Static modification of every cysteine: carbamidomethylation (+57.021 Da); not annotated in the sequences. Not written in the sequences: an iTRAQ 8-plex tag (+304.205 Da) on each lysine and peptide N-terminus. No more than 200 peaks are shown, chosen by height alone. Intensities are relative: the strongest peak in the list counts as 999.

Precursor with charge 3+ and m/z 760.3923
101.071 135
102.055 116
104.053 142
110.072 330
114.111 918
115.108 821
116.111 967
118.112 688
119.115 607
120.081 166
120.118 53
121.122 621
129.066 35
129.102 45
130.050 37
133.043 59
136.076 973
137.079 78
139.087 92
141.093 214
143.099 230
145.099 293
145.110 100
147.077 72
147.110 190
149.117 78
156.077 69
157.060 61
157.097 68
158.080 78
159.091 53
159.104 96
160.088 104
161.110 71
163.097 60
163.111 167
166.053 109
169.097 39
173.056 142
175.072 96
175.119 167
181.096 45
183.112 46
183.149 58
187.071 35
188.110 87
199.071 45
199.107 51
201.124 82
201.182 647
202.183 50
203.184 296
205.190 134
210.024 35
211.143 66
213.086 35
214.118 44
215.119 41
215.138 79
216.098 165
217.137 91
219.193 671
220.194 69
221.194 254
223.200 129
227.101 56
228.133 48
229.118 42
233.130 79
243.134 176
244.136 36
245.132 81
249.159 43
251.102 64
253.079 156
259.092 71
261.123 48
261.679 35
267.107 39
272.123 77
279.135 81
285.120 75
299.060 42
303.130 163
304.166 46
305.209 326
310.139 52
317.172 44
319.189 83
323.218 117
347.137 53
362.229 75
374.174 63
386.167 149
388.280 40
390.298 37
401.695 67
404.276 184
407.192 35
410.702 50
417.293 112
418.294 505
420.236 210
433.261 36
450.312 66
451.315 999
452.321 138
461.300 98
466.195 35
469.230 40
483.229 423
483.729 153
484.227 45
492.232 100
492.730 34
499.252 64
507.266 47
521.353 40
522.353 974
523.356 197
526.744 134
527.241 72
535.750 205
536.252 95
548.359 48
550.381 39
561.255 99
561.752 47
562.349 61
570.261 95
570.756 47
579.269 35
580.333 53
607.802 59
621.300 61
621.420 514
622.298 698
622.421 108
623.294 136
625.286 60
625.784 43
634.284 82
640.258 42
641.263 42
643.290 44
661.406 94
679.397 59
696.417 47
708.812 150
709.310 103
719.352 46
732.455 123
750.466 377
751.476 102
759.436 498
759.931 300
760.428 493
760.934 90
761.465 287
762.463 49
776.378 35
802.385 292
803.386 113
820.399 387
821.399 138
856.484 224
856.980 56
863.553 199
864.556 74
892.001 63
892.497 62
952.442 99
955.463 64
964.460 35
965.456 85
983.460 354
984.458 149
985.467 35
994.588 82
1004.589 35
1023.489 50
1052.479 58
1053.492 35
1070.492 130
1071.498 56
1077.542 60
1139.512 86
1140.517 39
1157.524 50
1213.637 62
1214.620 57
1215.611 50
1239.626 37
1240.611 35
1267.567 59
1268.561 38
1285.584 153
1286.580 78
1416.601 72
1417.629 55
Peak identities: 451.315 = y1+ +K; 522.353 = y2+ +A; 261.679 = y2++; 621.420 = y3+ +V; 750.466 = y4+ +E; 863.553 = y5+ +L; 994.588 = y6+ +M; 420.236 = b1+ +D; 507.266 = b2+ +S; 622.298 = b3+ +D; 719.352 = b4+ +P; 820.399 = b5+ +T; 983.460 = b6+ +Y; 1070.492 = b7+ +S; 1157.524 = b8+ +S; 1285.584 = b9+ +Q; 732.455 = y4-H2O+; 802.385 = b5-H2O+; 965.456 = b6-H2O+; 1052.479 = b7-H2O+; 1139.512 = b8-H2O+; 1267.567 = b9-H2O+; 955.463 = a6+; 285.120 = SSQ-H2O internal; 303.130 = SSQ internal; 347.137 = SQM internal; 374.174 = MLE internal; 466.195 = YSSQ internal; 101.071 = imm(Q); 102.055 = imm(E); 104.053 = imm(M); 136.076 = imm(Y); 114.111 = reporter ion; 115.108 = reporter ion; 116.111 = reporter ion; 118.112 = reporter ion; 119.115 = reporter ion; 120.118 = reporter ion; 121.122 = reporter ion; 137.079 = imm(Y) isotope; 452.321 = y1+ isotope; 523.356 = y2+ isotope; 622.421 = y3+ isotope; 751.476 = y4+ isotope; 803.386 = b5-H2O+ isotope; 821.399 = b5+ isotope; 864.556 = y5+ isotope; 984.458 = b6+ isotope; 985.467 = b6+ 2nd isotope; 1071.498 = b7+ isotope; 1140.517 = b8-H2O+ isotope; 1268.561 = b9-H2O+ isotope; 1286.580 = b9+ isotope
Matches:
1. DSDPTYSSQMLEVAK | very strong
Mods: only the fixed ones | Calculated mass: 2278.1612 Da | Share of listed intensity explained: 47% | Backbone bonds with an ion: 14 of 14 | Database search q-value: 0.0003 | Species: Penaeus vannamei | Precursor neutral mass: 2278.155 Da | Order not shown by the fragments: none
Probably co-isolated: GVTVTLEGDSNDYVAK (3+), giving 461.300 = b2+; 562.349 = b3+; 762.463 = b5+; 1004.589 = b7+; 1215.611 = y8+

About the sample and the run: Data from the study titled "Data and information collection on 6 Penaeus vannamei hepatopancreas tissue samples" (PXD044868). Sample origin: Penaeus vannamei. Sample details: material: hepatopancreas; treatment: white spot syndrome virus infection; time: 12 h post infection. Enzyme: trypsin. The measurements were made on Q Exactive HF.